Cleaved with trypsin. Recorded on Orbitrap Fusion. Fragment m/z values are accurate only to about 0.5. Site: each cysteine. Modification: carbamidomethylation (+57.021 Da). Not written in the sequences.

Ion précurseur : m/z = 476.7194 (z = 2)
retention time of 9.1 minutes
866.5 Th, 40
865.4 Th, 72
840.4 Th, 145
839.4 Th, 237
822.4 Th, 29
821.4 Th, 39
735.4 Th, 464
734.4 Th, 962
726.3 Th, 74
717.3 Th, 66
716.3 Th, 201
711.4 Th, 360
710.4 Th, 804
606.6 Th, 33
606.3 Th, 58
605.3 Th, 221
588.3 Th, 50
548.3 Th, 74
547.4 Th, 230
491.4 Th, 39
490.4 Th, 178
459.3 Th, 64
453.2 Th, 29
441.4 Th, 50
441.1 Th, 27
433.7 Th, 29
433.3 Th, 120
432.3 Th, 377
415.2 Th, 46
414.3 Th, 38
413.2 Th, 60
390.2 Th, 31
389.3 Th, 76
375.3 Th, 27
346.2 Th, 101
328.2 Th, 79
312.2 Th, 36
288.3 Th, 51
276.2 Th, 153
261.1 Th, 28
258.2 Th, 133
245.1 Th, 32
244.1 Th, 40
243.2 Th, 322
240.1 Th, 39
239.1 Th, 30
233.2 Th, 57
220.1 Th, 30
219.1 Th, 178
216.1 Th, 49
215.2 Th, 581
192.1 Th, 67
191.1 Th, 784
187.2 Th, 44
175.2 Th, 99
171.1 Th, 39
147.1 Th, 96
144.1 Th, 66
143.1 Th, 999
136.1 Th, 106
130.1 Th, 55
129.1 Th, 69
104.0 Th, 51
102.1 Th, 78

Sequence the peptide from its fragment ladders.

The uncharged mass of the precursor at m/z 476.7194 (2+) is 951.424 Da.

y ladder from the C-terminus, baseline water + proton = 19.018:
y1 147.1: +128.1 = K/Q
y2 276.2: +129.1 = E
y3 389.3: +113.1 = L/I
y4 490.4: +101.1 = T
y5 605.3: +114.9 = D
y6 734.4: +129.1 = E
y7 865.4: +131.0 = M
Difference between MH+ and the last y ion: 87.0 = S

The peptide SMEDTLEK is the match, with a theoretical mass of 951.422 Da. The ladders do not distinguish L from I or K from Q.

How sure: 0.99
Matched peaks: y6+ = 734.4, a2+ = 191.1, y6+ M+1 = 735.4, y5+ = 605.3, y6-H2O+ = 716.3, b2+ = 219.1, y4+ = 490.4, y2+ = 276.2, y2-H2O+ = 258.2, y1+ = 147.1, y3+ = 389.3, y7+ = 865.4, y1-H2O+ = 129.1, y5+ M+1 = 606.3, imm(M) = 104.0, y5-NH3+ = 588.3, y7+ M+1 = 866.5, y4+ M+1 = 491.4